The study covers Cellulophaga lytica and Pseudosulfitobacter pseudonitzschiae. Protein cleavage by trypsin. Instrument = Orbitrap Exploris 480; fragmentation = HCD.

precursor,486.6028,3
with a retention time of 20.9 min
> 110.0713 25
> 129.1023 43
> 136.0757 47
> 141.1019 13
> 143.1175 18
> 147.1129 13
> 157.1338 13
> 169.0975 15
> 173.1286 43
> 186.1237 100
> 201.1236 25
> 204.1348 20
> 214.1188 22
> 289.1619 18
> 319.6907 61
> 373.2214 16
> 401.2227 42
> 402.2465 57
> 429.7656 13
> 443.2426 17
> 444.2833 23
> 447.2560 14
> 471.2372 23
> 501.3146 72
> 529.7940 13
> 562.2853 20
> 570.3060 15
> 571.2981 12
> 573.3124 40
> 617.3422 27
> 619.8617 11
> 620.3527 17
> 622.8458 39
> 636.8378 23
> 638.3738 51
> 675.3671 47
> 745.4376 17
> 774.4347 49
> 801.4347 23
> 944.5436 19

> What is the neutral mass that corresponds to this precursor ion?
Multiplying (m/z − 1.00728) by 3 gives a neutral mass of 1456.787 Da.

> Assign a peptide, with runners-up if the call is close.
NVVSNGLVLDKDGK - 99%

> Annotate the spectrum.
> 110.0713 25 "?"
> 129.1023 43 "y1-18"
> 136.0757 47 "?"
> 141.1019 13 "?"
> 143.1175 18 "?"
> 147.1129 13 "y1"
> 157.1338 13 "?"
> 169.0975 15 "?"
> 173.1286 43 "?"
> 186.1237 100 "a2"
> 201.1236 25 "?"
> 204.1348 20 "y2"
> 214.1188 22 "b2"
> 289.1619 18 "?"
> 319.6907 61 "?"
> 373.2214 16 "?"
> 401.2227 42 "?"
> 402.2465 57 "?"
> 429.7656 13 "?"
> 443.2426 17 "?"
> 444.2833 23 "?"
> 447.2560 14 "y4"
> 471.2372 23 "?"
> 501.3146 72 "?"
> 529.7940 13 "y10(2+)"
> 562.2853 20 "y5"
> 570.3060 15 "?"
> 571.2981 12 "?"
> 573.3124 40 "y11(2+)"
> 617.3422 27 "?"
> 619.8617 11 "?"
> 620.3527 17 "?"
> 622.8458 39 "y12(2+)"
> 636.8378 23 "?"
> 638.3738 51 "?"
> 675.3671 47 "y6"
> 745.4376 17 "?"
> 774.4347 49 "y7"
> 801.4347 23 "?"
> 944.5436 19 "y9"

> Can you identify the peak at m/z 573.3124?
That peak, m/z 573.3124, is y11(2+): the last 11 residues (SNGLVLDKDGK), charge 2+.